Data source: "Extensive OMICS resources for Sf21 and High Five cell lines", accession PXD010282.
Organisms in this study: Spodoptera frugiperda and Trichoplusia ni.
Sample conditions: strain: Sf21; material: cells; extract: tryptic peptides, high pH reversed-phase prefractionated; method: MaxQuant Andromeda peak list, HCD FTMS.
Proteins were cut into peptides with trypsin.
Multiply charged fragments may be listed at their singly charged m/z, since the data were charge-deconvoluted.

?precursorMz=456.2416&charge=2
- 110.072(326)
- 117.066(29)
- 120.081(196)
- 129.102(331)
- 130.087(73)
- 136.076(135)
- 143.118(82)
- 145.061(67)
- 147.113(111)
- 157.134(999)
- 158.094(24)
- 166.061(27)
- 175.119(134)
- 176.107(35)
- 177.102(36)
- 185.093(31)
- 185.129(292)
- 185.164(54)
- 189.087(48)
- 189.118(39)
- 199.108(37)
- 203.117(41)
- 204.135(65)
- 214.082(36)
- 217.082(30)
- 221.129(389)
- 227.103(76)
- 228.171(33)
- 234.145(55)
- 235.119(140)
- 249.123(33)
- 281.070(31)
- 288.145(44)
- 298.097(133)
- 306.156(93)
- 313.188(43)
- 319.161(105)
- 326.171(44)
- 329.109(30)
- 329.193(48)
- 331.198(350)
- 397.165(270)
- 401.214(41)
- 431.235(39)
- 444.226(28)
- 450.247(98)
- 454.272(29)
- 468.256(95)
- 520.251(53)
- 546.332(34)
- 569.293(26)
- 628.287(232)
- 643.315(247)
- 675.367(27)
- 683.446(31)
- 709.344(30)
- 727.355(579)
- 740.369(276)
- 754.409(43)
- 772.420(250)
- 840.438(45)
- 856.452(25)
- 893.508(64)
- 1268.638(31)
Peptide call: AIVC[Carbamidomethyl]HPSK (99%)
Modifications: carbamidomethylation on C4; Formula: C39H66N12O11S; Precursor mass error: -0.9 ppm; Share of listed intensity explained: 57%; Bonds covered: 7 of 7; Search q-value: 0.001; Measured neutral mass: 910.469 Da; Termini: one end was not made by the enzyme
Fragment assignments: y1 (147.113), y2 (234.145), y3 (331.198), y4 (468.256), y5 (628.287), y6 (727.355), y7 (840.438), b2 (185.129), b4 (444.226), y1-H2O (129.102), y1-NH3 (130.087), y3-H2O (313.188), y4-H2O (450.247), y6-H2O (709.344), a2 (157.134), PS internal (185.093), HP internal (235.119), C[Carbamidomethyl]H internal (298.097), VC[Carbamidomethyl]H internal (397.165), Imm-H (110.072)